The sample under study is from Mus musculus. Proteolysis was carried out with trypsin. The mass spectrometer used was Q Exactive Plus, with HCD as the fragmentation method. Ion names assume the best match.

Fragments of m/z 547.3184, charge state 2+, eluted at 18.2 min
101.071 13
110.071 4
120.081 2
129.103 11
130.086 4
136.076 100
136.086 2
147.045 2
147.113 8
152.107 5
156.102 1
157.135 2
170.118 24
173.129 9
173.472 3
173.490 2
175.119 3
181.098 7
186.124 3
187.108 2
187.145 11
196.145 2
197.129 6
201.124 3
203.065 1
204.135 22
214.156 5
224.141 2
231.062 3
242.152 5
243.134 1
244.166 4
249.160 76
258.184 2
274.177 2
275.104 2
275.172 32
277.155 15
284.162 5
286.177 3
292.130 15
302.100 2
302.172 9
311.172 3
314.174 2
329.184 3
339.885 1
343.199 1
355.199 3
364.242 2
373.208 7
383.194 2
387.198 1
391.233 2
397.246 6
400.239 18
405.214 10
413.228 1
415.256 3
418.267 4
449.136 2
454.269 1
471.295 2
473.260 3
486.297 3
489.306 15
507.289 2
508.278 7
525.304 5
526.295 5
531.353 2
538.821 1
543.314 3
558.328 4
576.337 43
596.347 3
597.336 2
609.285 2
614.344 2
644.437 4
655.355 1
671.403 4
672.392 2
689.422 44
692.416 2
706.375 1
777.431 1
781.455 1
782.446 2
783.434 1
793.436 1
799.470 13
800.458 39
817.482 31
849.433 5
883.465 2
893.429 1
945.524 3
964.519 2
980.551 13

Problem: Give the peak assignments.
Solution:
ion	m/z
immonium Y	136.076
a(2)	249.160
y(6)	689.422
y(5)	576.337
y(7)-17	800.458
y(3)	275.172
y(7)	817.482
y(2)	204.135
y(7)-18^2	400.239
y(4)	489.306
int(YQ)	292.130
b(2)	277.155
immonium Q	101.071
y(7)-18	799.470
y(8)	980.551
y(1)-18	129.103
b(3)	405.214
int(LS-28)	173.129
int(SK(hib))	302.172
y(1)	147.113
int(SK(hib)A)	373.208
int(LSK(hib)-18)	397.246
int(SK(hib)-18)	284.162
int(QL-28)	214.156
int(QL)	242.152
y(5)-18	558.328
y(1)-17	130.086
int(K(hib)A)	286.177
int(QLS-18)	311.172
int(QLSK(hib))	543.314
int(QLS)	329.184
y(2)-18	186.124
int(LSK(hib))	415.256
int(SK(hib)A-18)	355.199
int(LSK(hib)A)	486.297
int(LS)	201.124
int(SK(hib)-28)	274.177
y(2)-17	187.108
y(6)-17	672.392
int(K(hib)A-28)	258.184
y(4)-18	471.295
int(K(hib)AG)	343.199

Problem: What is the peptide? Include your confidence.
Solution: {"LYQLSK(hib)AGK": "90%"}